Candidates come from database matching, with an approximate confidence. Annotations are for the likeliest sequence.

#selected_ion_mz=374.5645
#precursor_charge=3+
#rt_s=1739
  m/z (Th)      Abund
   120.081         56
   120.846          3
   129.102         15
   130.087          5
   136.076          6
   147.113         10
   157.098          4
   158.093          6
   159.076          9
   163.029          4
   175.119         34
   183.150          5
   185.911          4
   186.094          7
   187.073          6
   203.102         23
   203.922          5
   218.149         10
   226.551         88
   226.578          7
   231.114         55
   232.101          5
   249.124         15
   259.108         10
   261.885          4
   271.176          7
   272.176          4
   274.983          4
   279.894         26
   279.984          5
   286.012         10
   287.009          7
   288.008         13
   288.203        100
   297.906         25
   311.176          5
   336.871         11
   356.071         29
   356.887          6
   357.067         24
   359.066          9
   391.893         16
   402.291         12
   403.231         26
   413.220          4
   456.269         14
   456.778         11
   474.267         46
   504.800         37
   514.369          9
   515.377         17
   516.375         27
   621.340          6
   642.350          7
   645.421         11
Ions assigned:
mz,ion
288.203,y2
504.800,y8^2
175.119,y1
456.269,y7^2
336.871,y8^3
271.176,y2-17
642.350,y5
158.093,y1-17
183.150,a2
Proposed sequence: IPLRPEQLR
Posterior probability: 98%
Chemical formula: C50H88N16O13 | Error: -0.0 ppm | Share of listed intensity explained: 24% | Backbone bonds with an ion: 5 of 8 | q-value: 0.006 | Neutral mass: 1120.672 Da

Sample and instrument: Taxonomy: Fomitopsis pinicola. Proteins run briefly into SDS-PAGE, excised as a single band, trypsin digested; peptides analysed by LC-MS/MS on an Orbitrap (Q-Exactive HF / Exploris 480). Enzyme: trypsin. Analysis was carried out on Orbitrap Exploris 480.